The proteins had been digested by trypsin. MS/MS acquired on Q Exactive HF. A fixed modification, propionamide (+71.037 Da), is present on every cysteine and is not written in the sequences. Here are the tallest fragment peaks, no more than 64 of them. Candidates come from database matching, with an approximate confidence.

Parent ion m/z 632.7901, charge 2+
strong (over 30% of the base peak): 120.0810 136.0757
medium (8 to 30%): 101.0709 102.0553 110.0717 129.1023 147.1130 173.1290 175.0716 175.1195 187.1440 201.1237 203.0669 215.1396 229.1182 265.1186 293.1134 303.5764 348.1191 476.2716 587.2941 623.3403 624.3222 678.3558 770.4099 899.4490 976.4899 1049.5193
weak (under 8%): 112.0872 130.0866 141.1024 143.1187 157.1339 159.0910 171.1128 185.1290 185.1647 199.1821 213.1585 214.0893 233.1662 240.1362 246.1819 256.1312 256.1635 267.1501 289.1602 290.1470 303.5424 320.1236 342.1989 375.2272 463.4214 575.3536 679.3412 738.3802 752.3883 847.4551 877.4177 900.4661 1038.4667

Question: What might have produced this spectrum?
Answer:
1. DSYEFFTEVK (99%)

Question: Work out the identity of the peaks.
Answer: 102.0553 = immonium E, 120.0810 = immonium F, 129.1023 = y1-H2O, 130.0866 = y1-NH3, 136.0757 = immonium Y, 147.1130 = y1, 175.0716 = a2, 201.1237 = int EV-CO, 203.0669 = b2, 229.1182 = int EV, 246.1819 = y2, 265.1186 = int YE-CO, 293.1134 = int YE, 348.1191 = b3-H2O, 375.2272 = y3, 476.2716 = y4, 623.3403 = y5, 770.4099 = y6, 899.4490 = y7

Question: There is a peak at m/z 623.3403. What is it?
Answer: The peak at m/z 623.3403 comes from y5, that is, the last 5 residues (FTEVK), charge 1+.

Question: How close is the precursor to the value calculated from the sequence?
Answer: That is an error of -0.2 ppm, since the calculated m/z is 632.7902.